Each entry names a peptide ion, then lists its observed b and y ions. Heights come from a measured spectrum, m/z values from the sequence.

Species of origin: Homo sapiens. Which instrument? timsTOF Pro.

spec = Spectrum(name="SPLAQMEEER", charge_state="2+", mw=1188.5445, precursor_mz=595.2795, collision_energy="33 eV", peakList={298.176: (245, "b(3)"), 304.162: (169, "y(2)"), 369.213: (216, "b(4)"), 433.204: (200, "y(3)"), 497.272: (128, "b(5)"), 562.247: (490, "y(4)"), 693.287: (689, "y(5)"), 757.355: (78, "b(7)"), 821.346: (591, "y(6)"), 886.398: (96, "b(8)"), 892.383: (999, "y(7)"), 1005.467: (552, "y(8)"), 1015.440: (86, "b(9)"), 1102.520: (218, "y(9)")})

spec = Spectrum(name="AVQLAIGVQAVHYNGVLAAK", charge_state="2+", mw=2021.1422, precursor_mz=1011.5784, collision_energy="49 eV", peakList={299.171: (999, "b(3)"), 402.271: (237, "y(4)"), 412.255: (639, "b(4)"), 483.293: (719, "b(5)"), 558.361: (902, "y(6)"), 596.377: (570, "b(6)"), 653.398: (815, "b(7)"), 672.404: (692, "y(7)"), 752.466: (587, "b(8)"), 835.467: (412, "y(8)"), 880.525: (683, "b(9)"), 951.562: (333, "b(10)"), 972.526: (526, "y(9)"), 1071.595: (815, "y(10)"), 1142.632: (639, "y(11)"), 1270.690: (859, "y(12)"), 1426.780: (456, "y(14)"), 1464.796: (79, "b(14)"), 1539.864: (517, "y(15)"), 1610.901: (219, "y(16)")})

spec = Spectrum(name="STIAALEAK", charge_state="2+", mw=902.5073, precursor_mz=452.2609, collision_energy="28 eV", peakList={218.150: (174, "y(2)"), 347.193: (226, "y(3)"), 444.245: (157, "b(5)"), 460.277: (321, "y(4)"), 531.314: (526, "y(5)"), 557.329: (165, "b(6)"), 602.351: (999, "y(6)"), 715.435: (632, "y(7)"), 816.483: (198, "y(8)")})

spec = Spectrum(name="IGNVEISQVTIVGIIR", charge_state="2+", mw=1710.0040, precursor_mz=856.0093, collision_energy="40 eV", peakList={285.156: (508, "b(3)"), 288.203: (386, "y(2)"), 384.224: (916, "b(4)"), 401.287: (447, "y(3)"), 458.309: (359, "y(4)"), 513.267: (690, "b(5)"), 557.377: (436, "y(5)"), 626.351: (409, "b(6)"), 670.461: (199, "y(6)"), 713.383: (524, "b(7)"), 771.509: (287, "y(7)"), 841.441: (480, "b(8)"), 870.577: (254, "y(8)"), 940.510: (287, "b(9)"), 998.636: (497, "y(9)"), 1041.557: (193, "b(10)"), 1085.668: (955, "y(10)"), 1154.642: (221, "b(11)"), 1198.752: (999, "y(11)"), 1327.794: (193, "y(12)")})

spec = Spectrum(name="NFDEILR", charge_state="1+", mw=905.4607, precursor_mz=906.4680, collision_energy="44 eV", peakList={506.188: (640, "b(4)"), 530.330: (999, "y(4)"), 619.272: (718, "b(5)"), 732.356: (582, "b(6)"), 792.425: (582, "y(6)")})